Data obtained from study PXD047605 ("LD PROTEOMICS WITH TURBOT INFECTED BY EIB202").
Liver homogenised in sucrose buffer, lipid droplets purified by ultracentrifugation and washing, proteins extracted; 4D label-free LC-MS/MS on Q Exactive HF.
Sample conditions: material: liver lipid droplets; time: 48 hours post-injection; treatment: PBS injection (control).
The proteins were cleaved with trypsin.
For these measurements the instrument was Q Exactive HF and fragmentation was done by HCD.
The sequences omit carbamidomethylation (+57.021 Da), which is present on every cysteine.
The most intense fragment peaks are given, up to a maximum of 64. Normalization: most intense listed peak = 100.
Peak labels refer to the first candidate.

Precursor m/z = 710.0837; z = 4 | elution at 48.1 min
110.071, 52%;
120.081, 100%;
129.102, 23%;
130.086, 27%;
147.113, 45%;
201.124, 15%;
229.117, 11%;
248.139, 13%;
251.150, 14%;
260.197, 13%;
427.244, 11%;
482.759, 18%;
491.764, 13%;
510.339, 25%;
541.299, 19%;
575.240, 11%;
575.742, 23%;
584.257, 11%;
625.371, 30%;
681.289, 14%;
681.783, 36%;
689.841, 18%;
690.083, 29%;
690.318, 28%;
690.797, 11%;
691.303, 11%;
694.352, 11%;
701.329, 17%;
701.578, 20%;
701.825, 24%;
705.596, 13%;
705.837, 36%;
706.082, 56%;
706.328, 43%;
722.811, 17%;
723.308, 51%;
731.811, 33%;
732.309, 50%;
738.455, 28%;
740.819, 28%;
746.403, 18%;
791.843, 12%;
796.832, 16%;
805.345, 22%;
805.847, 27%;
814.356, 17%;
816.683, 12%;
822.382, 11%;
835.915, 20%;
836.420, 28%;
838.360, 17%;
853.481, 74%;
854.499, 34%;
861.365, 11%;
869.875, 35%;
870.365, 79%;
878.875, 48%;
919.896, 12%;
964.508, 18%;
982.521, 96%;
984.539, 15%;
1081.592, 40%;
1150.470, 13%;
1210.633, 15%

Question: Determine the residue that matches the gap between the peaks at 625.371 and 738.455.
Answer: Observed 113.084, residue mass 113.084, matched to leucine or isoleucine (L/I).

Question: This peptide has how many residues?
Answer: 23 residues in total.

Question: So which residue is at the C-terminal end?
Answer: Lysine, K.

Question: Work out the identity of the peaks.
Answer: 147.113 -> y1 +K; 260.197 -> y2 +I; 510.339 -> y4 +HL; 625.371 -> y5 +D; 738.455 -> y6 +L; 853.481 -> y7 +D; 427.244 -> y7^2; 982.521 -> y8 +E; 491.764 -> y8^2; 1081.592 -> y9 +V; 541.299 -> y9^2; 1210.633 -> y10 +E; 835.915 -> y14^2; 584.257 -> b9^2; 740.819 -> b12^2 +PDT; 814.356 -> b13^2 +F; 878.875 -> b14^2 +E; 129.102 -> y1-H2O; 130.086 -> y1-NH3; 964.508 -> y8-H2O; 482.759 -> y8-H2O^2; 1150.470 -> b9-NH3; 575.742 -> b9-NH3^2; 681.289 -> b11-H2O^2; 681.783 -> b11-NH3^2; 731.811 -> b12-H2O^2; 732.309 -> b12-NH3^2; 805.345 -> b13-H2O^2; 805.847 -> b13-NH3^2; 869.875 -> b14-H2O^2; 870.365 -> b14-NH3^2; 919.896 -> b15-NH3^2; 248.139 -> a2; 705.837 -> precursor-NH3^4; 201.124 -> int EV-CO; 229.117 -> int EV; 251.150 -> int HL; 110.071 -> Imm-H; 120.081 -> Imm-F; 706.082 -> precursor-NH3^4 isotope; 706.328 -> precursor-NH3^4 2nd isotope; 836.420 -> y14^2 isotope

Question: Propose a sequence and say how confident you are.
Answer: QFEHLNHM[Oxidation]NPDTFEVEDLDHLIK
Estimated confidence: 0.99
Alternatives: none close

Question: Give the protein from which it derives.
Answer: Putative nucleobindin-2-like (SMAX5B_018846, A0A2U9BUF3), residues 196 to 218 (shared; other genes: 2).

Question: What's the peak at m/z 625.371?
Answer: m/z 625.371 is assigned as y5, that is, the last 5 residues (DHLIK), charge 1+.